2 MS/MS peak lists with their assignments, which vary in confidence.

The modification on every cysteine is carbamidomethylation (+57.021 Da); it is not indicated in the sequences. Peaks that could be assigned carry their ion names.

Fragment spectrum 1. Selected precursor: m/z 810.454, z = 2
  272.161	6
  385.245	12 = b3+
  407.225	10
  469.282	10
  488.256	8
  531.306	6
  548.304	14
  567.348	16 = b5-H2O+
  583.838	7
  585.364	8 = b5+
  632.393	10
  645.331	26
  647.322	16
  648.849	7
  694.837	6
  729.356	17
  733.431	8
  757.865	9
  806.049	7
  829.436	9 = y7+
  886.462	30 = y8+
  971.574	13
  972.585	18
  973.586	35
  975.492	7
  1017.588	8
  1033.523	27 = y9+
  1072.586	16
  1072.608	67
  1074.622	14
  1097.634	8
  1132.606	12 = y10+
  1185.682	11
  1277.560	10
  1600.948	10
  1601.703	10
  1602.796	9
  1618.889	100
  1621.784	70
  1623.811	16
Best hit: ALK[Lactyl]TVFGVEPDLTR with an M+2 precursor - 40%

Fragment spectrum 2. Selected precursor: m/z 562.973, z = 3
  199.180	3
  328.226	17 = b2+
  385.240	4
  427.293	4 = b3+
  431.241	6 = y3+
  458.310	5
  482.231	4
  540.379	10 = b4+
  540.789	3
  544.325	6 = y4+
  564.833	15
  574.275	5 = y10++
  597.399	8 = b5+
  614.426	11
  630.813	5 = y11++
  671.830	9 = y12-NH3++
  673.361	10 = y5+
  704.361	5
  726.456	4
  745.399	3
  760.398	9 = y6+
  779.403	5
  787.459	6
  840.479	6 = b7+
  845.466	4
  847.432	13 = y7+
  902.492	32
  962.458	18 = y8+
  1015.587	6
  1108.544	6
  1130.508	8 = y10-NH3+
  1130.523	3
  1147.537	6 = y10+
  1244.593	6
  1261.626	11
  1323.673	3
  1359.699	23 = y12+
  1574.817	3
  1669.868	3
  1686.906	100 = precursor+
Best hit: LK[hydroxyisobutyryl]VIGQDSSEIHFK - 85%
Molecular formula: C76H123N19O24
Share of listed intensity explained: 65%
Organism: Mus musculus

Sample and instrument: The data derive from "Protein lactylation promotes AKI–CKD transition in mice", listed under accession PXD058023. The sample was prepared from Mus musculus. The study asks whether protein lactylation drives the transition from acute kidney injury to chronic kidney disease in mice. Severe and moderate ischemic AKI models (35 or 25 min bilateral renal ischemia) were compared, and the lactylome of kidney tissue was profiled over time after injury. Proteins were proteolysed with trypsin. Instrument of acquisition: timsTOF Pro. Note that fragments of known charge are reported as if singly charged.